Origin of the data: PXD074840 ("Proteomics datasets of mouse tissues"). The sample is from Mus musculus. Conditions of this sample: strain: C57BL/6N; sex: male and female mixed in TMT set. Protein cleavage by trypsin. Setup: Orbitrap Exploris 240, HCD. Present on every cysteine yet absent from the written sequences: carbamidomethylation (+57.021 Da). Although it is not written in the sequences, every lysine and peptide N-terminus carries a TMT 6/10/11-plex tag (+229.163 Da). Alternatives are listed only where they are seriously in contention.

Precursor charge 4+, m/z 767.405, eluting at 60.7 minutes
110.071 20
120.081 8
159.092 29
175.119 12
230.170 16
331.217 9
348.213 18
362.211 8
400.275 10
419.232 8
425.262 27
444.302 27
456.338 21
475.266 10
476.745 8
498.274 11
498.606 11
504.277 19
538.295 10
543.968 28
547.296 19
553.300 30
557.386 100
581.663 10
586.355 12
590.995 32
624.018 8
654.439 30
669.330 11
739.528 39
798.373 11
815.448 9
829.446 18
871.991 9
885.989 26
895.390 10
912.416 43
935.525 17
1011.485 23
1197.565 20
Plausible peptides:
1) GIWHNDNKSFLVWVNEEDHLR	99%
Chemical formula: C134[13C]8H210N36[15N]2O38 | Calculated monoisotopic mass: 3065.5877 Da | Intensity explained: 55% | Backbone bonds with an ion: 16 of 20 | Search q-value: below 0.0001 | Protein: Creatine kinase M-type (Ckm, P07310) | Neutral mass: 3065.591 Da
Matched peaks:
| m/z | ion |
|---|---|
| 110.07 | Imm-H |
| 120.08 | Imm-F |
| 159.09 | Imm-W |
| 175.12 | y1 |
| 230.17 | tag ion |
| 362.21 | b4++ |
| 400.28 | b2 |
| 419.23 | b5++ |
| 425.26 | y3 |
| 475.27 | b8+++ |
| 476.75 | b6++ |
| 504.28 | b9+++ |
| 553.30 | b10+++ |
| 586.36 | b3 |
| 591.00 | b11+++ |
| 624.02 | b12+++ |
| 669.33 | y5 |
| 798.37 | y6 |
| 829.45 | b10++ |
| 885.99 | b11++ |
| 895.39 | y7-NH3 |
| 912.42 | y7 |
| 935.53 | b12++ |
| 1011.49 | y8 |
| 1197.57 | y9 |